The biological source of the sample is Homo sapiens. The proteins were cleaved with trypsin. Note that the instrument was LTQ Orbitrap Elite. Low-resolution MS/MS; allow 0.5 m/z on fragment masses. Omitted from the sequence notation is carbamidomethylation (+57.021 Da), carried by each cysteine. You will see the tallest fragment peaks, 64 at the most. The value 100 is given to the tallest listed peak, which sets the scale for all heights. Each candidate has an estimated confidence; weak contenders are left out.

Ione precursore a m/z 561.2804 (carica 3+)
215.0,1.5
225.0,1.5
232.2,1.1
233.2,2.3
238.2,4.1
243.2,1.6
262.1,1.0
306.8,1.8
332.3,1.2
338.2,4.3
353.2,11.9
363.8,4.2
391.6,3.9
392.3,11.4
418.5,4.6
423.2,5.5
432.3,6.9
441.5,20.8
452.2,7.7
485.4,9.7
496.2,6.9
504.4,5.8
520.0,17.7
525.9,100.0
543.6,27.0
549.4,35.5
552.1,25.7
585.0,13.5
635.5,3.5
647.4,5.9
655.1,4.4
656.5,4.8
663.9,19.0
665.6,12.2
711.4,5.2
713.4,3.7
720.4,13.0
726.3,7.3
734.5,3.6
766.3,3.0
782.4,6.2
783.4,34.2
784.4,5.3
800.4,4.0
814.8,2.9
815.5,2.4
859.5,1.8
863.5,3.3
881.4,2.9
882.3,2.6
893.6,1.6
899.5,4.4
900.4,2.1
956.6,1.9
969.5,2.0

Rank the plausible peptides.
EILGTAQSVGCNVDGR(+6)
How sure: confident, 99%

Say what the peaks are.
238.2 y2, 338.2 b3-H2O, 353.2 y3, 363.8 y6^2+, 441.5 b9-H2O^2+ or y8^2+, 452.2 y4, 485.4 y9^2+, 496.2 b5-H2O, 549.4 y10^2+, 585.0 y11^2+, 635.5 y12^2+, 663.9 y13^2+, 665.6 b13^2+, 713.4 b7, 720.4 y14^2+, 726.3 y6, 766.3 y7-NH3, 782.4 b8-H2O, 783.4 y7, 784.4 y7 13C, 800.4 b8, 881.4 b9-H2O, 899.5 b9, 900.4 b9 13C, 956.6 b10, 969.5 y9

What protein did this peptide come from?
Large ribosomal subunit protein uL11 (RPL12, P30050), residues 131 to 146.